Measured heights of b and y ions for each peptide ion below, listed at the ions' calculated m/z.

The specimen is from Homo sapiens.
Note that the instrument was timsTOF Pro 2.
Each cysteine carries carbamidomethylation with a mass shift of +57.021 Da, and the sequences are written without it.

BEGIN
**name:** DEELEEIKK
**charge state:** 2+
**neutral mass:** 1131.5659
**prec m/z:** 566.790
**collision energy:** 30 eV
245.077 / 24 b2;
275.208 / 23 y2;
374.119 / 41 b3;
388.292 / 41 y3;
487.203 / 33 b4;
517.334 / 27 y4;
616.246 / 28 b5;
646.377 / 100 y5;
745.289 / 20 b6;
759.461 / 38 y6;
858.373 / 20 b7;
888.504 / 81 y7;
986.468 / 10 b8;
1017.546 / 4 y8
END

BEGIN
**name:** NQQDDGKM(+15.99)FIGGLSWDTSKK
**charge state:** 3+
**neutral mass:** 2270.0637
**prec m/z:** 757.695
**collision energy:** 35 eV
243.109 / 34 b2;
371.167 / 40 b3;
426.217 / 41 y7++;
463.287 / 34 y4;
486.194 / 35 b4;
539.780 / 31 y10++;
540.724 / 47 b9++;
578.314 / 53 y5;
596.322 / 52 y11++;
597.266 / 29 b10++;
601.221 / 24 b5;
625.777 / 45 b11++;
654.288 / 40 b12++;
669.856 / 6 y12++;
743.374 / 31 y13++;
754.346 / 46 b14++;
764.394 / 32 y6;
786.338 / 16 b7;
835.932 / 39 y15++;
847.386 / 28 b15++;
851.426 / 61 y7;
893.446 / 28 y16++;
933.373 / 28 b8;
950.959 / 100 y17++;
955.423 / 29 b17++;
964.510 / 28 y8;
1014.988 / 56 y18++;
1021.531 / 33 y9;
1062.986 / 38 b19++;
1078.553 / 69 y10;
1080.442 / 26 b9;
1191.637 / 18 y11;
1193.526 / 14 b10;
1250.547 / 6 b11;
1307.568 / 45 b12
END

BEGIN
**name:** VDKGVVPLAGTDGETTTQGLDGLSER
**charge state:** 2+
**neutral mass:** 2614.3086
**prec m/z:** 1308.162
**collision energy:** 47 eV
499.287 / 77 b5;
598.356 / 100 b6;
879.530 / 51 b9;
1037.599 / 79 b11;
1152.626 / 72 b12;
1463.697 / 42 y14;
1578.724 / 45 y15
END

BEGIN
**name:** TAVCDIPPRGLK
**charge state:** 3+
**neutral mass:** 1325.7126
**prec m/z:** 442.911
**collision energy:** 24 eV
334.216 / 40 y6++;
528.287 / 99 y9++;
547.218 / 18 b5;
570.372 / 31 y5;
577.821 / 47 y10++;
613.340 / 35 y11++;
660.302 / 37 b6;
667.425 / 100 y6;
780.509 / 58 y7;
895.536 / 29 y8;
1055.567 / 18 y9
END

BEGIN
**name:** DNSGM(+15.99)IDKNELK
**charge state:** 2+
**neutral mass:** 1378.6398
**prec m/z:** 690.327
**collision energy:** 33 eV
374.131 / 59 b4;
521.166 / 90 b5;
631.377 / 100 y5;
746.404 / 84 y6;
749.277 / 58 b7;
1006.524 / 68 y8;
1233.542 / 12 b11
END

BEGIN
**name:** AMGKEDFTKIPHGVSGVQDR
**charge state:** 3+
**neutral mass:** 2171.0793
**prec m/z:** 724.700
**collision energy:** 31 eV
194.604 / 37 b4++;
388.201 / 36 b4;
418.204 / 36 y3;
477.741 / 42 y9++;
504.745 / 46 b9++;
517.244 / 37 b5;
517.273 / 42 y4;
526.268 / 100 y10++;
561.287 / 50 b10++;
574.294 / 18 y5;
582.810 / 45 y11++;
632.271 / 37 b6;
646.857 / 33 y12++;
661.326 / 28 y6;
678.342 / 79 b12++;
706.853 / 65 b13++;
760.395 / 50 y7;
770.915 / 51 y14++;
779.339 / 19 b7;
799.903 / 49 b15++;
817.416 / 56 y8;
828.429 / 48 y15++;
877.948 / 45 b17++;
880.387 / 7 b8;
892.950 / 63 y16++;
941.978 / 62 b18++;
954.475 / 18 y9;
956.997 / 30 y17++;
985.508 / 58 y18++;
999.491 / 29 b19++;
1008.482 / 20 b9;
1051.528 / 31 y10;
1121.566 / 22 b10;
1218.619 / 30 b11
END

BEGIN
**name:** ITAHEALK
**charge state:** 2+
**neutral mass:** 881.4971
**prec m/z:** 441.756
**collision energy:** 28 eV
215.139 / 18 b2;
260.197 / 11 y2;
331.234 / 6 y3;
423.235 / 9 b4;
460.277 / 28 y4;
552.278 / 39 b5;
597.336 / 36 y5;
623.315 / 46 b6;
668.373 / 80 y6;
736.399 / 8 b7;
769.420 / 100 y7
END

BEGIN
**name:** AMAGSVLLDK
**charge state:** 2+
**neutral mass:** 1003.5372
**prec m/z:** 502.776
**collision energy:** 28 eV
262.140 / 8 y2;
274.122 / 2 b3;
331.143 / 5 b4;
375.224 / 21 y3;
488.308 / 14 y4;
517.244 / 5 b6;
587.376 / 11 y5;
630.328 / 6 b7;
674.408 / 9 y6;
731.430 / 36 y7;
802.467 / 100 y8;
858.439 / 4 b9;
933.507 / 6 y9
END

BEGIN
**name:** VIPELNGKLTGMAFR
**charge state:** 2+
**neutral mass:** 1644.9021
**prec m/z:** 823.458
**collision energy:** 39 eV
393.224 / 100 y3;
439.255 / 32 b4;
552.339 / 46 b5;
581.286 / 35 y5;
666.382 / 86 b6;
682.334 / 51 y6;
723.404 / 12 b7;
795.418 / 95 y7;
851.499 / 58 b8;
923.513 / 52 y8;
964.583 / 26 b9;
980.535 / 62 y9;
1065.630 / 29 b10;
1094.578 / 55 y10;
1207.662 / 64 y11;
1336.704 / 59 y12;
1433.757 / 65 y13
END

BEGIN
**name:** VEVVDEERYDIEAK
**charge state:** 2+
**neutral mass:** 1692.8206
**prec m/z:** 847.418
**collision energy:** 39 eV
328.187 / 44 b3;
347.193 / 44 y3;
460.277 / 100 y4;
575.304 / 56 y5;
738.367 / 65 y6;
1023.511 / 81 y8;
1119.532 / 33 b9;
1152.553 / 17 y9;
1234.559 / 67 b10;
1347.643 / 65 b11;
1366.649 / 71 y11;
1476.685 / 56 b12
END

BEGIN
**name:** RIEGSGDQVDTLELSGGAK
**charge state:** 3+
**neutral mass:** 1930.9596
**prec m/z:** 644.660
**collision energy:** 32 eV
332.193 / 44 y4;
358.172 / 25 b7++;
387.721 / 29 y8++;
399.235 / 23 b3;
419.225 / 20 y5;
422.201 / 56 b8++;
456.257 / 21 b4;
471.736 / 43 b9++;
495.759 / 4 y10++;
529.249 / 22 b10++;
532.309 / 82 y6;
543.289 / 23 b5;
545.293 / 25 y11++;
579.773 / 20 b11++;
600.310 / 64 b6;
661.352 / 100 y7;
700.836 / 12 b13++;
715.337 / 21 b7;
774.436 / 52 y8;
843.396 / 50 b8;
875.483 / 35 y9;
942.464 / 27 b9;
990.510 / 68 y10;
1057.491 / 15 b10;
1089.579 / 20 y11;
1158.539 / 14 b11
END